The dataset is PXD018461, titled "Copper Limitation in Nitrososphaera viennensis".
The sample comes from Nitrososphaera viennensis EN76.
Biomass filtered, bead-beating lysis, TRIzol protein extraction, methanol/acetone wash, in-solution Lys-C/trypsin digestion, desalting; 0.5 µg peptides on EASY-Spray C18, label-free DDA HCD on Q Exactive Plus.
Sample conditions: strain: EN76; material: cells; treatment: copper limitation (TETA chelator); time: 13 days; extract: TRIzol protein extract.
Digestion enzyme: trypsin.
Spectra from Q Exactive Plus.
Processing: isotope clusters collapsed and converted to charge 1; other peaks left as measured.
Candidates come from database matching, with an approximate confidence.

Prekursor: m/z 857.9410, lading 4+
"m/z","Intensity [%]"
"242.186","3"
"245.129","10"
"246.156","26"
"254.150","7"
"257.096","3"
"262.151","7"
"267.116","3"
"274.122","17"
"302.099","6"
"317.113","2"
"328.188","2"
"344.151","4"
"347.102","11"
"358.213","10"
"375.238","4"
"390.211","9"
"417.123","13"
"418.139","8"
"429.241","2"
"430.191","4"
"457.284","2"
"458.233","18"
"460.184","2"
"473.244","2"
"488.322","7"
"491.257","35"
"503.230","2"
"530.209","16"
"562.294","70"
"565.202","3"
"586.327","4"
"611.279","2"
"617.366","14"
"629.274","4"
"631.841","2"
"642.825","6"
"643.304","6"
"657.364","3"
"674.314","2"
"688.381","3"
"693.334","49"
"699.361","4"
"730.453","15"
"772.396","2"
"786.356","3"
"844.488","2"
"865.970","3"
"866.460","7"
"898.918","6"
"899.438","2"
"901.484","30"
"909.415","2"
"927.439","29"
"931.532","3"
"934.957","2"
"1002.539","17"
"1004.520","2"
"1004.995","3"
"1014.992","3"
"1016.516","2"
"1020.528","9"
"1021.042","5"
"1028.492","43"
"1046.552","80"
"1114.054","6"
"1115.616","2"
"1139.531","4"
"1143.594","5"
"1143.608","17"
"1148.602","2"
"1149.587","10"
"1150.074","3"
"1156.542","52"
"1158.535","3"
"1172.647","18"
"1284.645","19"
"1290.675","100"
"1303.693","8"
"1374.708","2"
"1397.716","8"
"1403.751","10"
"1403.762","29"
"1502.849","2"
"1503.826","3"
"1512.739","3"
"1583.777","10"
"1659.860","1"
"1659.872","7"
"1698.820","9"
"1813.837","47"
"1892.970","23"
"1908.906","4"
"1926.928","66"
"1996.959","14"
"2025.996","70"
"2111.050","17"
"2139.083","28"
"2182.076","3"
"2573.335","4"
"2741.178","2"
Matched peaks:
- 262.151: y2+
- 390.211: y3+
- 491.257: y4+
- 562.294: y5+
- 693.334: y6+
- 927.439: y8+
- 1028.492: y9+
- 1156.542: y10+
- 1284.645: y11+
- 642.825: y11++
- 1397.716: y12+
- 699.361: y12++
- 1512.739: y13+
- 1583.777: y14+
- 1698.820: y15+
- 1813.837: y16+
- 1926.928: y17+
- 2025.996: y18+
- 2139.083: y19+
- 1143.594: y20++
- 375.238: b3+
- 488.322: b4+
- 617.366: b5+
- 730.453: b6+
- 844.488: b8+
- 931.532: b9+
- 1046.552: b10+
- 1143.608: b11+
- 1290.675: b12+
- 1403.762: b13+
- 1502.849: b14+
- 865.970: b16++
- 1016.516: b19++
- 2573.335: b24+
- 245.129: y2-NH3+
- 473.244: y4-H2O+
- 909.415: y8-H2O+
- 1139.531: y10-NH3+
- 898.918: y16-NH3++
- 1908.906: y17-H2O+
- 1004.995: y18-NH3++
- 358.213: b3-NH3+
- 1115.616: a11+
- 242.186: int LK
- 302.099: int DDA
- 328.188: int VLD
- 417.123: int DDAD
- 457.284: int PFIV
Suggested sequence: KFVLELGGSDPFIVLDDADLKQTAYMATQSR
Match confidence: near certain
Other candidates: -
Molecular formula: C153H242N38O49S
Monoisotopic mass: 3427.7334 Da
Precursor error: +0.4 ppm
Explained intensity: 72%
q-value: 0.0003
Protein match: Succinate-semialdehyde dehydrogenase (gabD, A0A060HQR8)
Species: Nitrososphaera viennensis
Precursor neutral mass: 3427.735 Da